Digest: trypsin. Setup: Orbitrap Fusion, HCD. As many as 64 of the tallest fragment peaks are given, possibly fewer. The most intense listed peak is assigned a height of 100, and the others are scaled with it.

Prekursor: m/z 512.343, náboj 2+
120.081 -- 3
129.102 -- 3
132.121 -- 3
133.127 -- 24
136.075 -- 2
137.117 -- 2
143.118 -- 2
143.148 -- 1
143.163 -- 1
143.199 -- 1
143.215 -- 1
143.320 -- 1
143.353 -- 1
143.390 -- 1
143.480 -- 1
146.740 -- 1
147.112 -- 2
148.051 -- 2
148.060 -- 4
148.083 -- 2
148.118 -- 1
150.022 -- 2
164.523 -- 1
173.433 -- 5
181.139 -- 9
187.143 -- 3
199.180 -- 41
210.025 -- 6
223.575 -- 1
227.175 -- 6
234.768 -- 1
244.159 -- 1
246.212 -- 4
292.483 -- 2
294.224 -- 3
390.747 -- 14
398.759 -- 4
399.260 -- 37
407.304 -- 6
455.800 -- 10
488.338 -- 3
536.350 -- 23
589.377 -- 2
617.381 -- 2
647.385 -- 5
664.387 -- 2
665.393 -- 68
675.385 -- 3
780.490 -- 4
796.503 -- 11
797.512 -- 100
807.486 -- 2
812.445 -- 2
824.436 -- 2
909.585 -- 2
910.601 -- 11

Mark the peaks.
- 181.139: y1
- 199.180: a2
- 227.175: b2
- 246.212: IK[Label:2H(4)] internal
- 294.224: y2
- 390.747: y6-NH3++
- 399.260: y6++
- 407.304: y3
- 455.800: y7++
- 488.338: b4
- 536.350: y4
- 617.381: b5
- 647.385: y5-H2O
- 665.393: y5
- 780.490: y6-NH3
- 797.512: y6
- 910.601: y7

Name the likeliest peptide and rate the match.
LIK[Label:2H(4)]EELIR[Label:13C(6)]
Certainty: very high